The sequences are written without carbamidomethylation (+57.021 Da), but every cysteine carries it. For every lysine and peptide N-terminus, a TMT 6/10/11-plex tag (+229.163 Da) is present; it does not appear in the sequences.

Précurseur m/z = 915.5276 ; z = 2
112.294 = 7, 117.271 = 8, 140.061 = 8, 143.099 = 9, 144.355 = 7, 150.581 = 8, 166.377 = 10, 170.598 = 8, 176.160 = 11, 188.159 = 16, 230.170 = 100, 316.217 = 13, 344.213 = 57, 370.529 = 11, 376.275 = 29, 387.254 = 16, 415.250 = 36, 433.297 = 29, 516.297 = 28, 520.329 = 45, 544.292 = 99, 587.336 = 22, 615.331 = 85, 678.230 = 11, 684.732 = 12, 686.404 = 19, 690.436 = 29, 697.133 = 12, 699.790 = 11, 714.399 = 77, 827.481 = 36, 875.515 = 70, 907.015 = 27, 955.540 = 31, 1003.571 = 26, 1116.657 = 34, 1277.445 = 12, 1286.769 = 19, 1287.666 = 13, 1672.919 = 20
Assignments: 376.275 [y_1]; 433.297 [y_2]; 520.329 [y_3]; 690.436 [y_5]; 875.515 [y_7]; 1003.571 [y_8]; 1116.657 [y_9]; 1286.769 [y_11]; 344.213 [b_1]; 415.250 [b_2]; 544.292 [b_3]; 615.331 [b_4]; 714.399 [b_5]; 827.481 [b_6]; 955.540 [b_7]; 316.217 [a_1]; 387.254 [a_2]; 516.297 [a_3]; 587.336 [a_4]; 686.404 [a_5]; 907.015 [prec-NH3++]; 230.170 [cleaved tag]
Match: NAEAVLQGQGLSGK, probability 99%
PTMs: only the fixed ones
Calculated mass: 1829.0413 Da
Precursor error: -0.3 ppm
Cleavages seen: 11 of 13
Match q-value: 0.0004
Protein's organism: Mus musculus
Precursor neutral mass: 1829.041 Da
Residues the ladder does not order: G8-Q9, G10-L11

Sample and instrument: The sample was sourced from Mus musculus. Sample conditions: strain: C57BL/6J; genotype: wild type. Protease for the digest: trypsin. Instrument = Orbitrap Fusion Lumos.